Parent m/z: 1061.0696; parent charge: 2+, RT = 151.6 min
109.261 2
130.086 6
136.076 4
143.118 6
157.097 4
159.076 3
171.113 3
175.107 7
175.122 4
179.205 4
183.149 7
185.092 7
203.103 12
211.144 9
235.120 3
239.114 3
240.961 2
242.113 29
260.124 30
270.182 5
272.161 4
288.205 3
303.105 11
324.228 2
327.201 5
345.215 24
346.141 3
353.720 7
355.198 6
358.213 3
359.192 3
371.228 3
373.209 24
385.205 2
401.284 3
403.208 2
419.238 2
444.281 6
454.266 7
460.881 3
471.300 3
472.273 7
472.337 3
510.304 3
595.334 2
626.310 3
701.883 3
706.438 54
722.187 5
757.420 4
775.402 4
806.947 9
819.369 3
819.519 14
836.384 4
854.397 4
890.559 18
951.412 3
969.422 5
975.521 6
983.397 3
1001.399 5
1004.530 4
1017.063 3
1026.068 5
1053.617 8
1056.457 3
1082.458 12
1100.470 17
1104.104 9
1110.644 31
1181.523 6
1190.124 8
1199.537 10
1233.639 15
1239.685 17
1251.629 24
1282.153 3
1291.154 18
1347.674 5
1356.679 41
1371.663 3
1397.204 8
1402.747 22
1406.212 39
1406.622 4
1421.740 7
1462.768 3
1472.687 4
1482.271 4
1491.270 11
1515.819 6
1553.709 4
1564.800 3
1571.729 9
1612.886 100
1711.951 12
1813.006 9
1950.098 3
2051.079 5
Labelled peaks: y1 +R = 175.122 | y11 = 1251.629 | y11²⁺ = 626.310 | y13 +GL = 1421.740 | y19²⁺ = 1004.530 | b2 +IP = 211.144 | b3 +I = 324.228 | b4 +F = 471.300 | b8 = 757.420 | y11-H2O = 1233.639 | y12-NH3 = 1347.674 | a2 = 183.149
Matches:
1) IPIFSAAGLPHNEIAAQICR - very low

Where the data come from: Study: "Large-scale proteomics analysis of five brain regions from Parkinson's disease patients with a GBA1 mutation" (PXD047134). Species of origin: Homo sapiens. Conditions of this sample: material: brain tissue; clinical group: idiopathic Parkinson's disease. Peptides were generated by digestion with trypsin. The measurements used Q Exactive HF as the mass spectrometer and HCD for fragmentation.